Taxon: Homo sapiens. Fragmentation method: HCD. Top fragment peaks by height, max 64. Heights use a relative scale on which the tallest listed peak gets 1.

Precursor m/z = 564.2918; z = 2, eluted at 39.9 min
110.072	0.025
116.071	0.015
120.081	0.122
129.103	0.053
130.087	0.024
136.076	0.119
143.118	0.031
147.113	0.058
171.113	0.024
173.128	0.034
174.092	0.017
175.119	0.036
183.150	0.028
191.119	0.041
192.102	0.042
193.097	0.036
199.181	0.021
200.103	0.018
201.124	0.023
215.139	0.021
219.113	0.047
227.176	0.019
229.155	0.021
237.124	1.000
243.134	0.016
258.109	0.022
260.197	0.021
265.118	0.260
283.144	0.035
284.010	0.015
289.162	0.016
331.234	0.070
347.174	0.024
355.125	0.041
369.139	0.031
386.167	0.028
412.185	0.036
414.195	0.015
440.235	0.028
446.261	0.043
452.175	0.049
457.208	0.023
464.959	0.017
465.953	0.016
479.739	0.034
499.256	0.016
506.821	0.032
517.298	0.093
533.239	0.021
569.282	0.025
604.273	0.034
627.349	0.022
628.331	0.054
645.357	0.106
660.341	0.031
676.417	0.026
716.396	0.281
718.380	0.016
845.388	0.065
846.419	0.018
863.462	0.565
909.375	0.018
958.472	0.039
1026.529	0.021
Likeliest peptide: TYFAQADALK, 99%
PTMs: none
Elemental formula: C52H78N12O16
Monoisotopic mass: 1126.5659 Da
Matched intensity: 75%
Bond coverage: 9 of 9
From protein: Long-chain-fatty-acid--CoA ligase ACSBG2 (ACSBG2, Q5FVE4)
Location: 293-302
Taxon: Homo sapiens
Ion assignments:
110.072	0.025 [none]
116.071	0.015 [none]
120.081	0.122 [F immonium]
129.103	0.053 [y(1)-H2O]
130.087	0.024 [y(1)-NH3]
136.076	0.119 [Y immonium]
143.118	0.031 [none]
147.113	0.058 [y(1)]
171.113	0.024 [none]
173.128	0.034 [none]
174.092	0.017 [none]
175.119	0.036 [none]
183.150	0.028 [none]
191.119	0.041 [int. FA-CO]
192.102	0.042 [none]
193.097	0.036 [none]
199.181	0.021 [none]
200.103	0.018 [int. AQ]
201.124	0.023 [none]
215.139	0.021 [none]
219.113	0.047 [int. FA]
227.176	0.019 [none]
229.155	0.021 [none]
237.124	1.000 [a(2)]
243.134	0.016 [none]
258.109	0.022 [int. ADA]
260.197	0.021 [y(2)]
265.118	0.260 [b(2)]
283.144	0.035 [none]
284.010	0.015 [none]
289.162	0.016 [none]
331.234	0.070 [y(3)]
347.174	0.024 [int. FAQ]
355.125	0.041 [none]
369.139	0.031 [none]
386.167	0.028 [int. AQAD]
412.185	0.036 [b(3)]
414.195	0.015 [none]
440.235	0.028 [none]
446.261	0.043 [y(4)]
452.175	0.049 [none]
457.208	0.023 [none]
464.959	0.017 [none]
465.953	0.016 [none]
479.739	0.034 [none]
499.256	0.016 [none]
506.821	0.032 [none]
517.298	0.093 [y(5)]
533.239	0.021 [none]
569.282	0.025 [none]
604.273	0.034 [none]
627.349	0.022 [y(6)-H2O]
628.331	0.054 [y(6)-NH3]
645.357	0.106 [y(6)]
660.341	0.031 [none]
676.417	0.026 [none]
716.396	0.281 [y(7)]
718.380	0.016 [none]
845.388	0.065 [none]
846.419	0.018 [none]
863.462	0.565 [y(8)]
909.375	0.018 [none]
958.472	0.039 [none]
1026.529	0.021 [y(9)]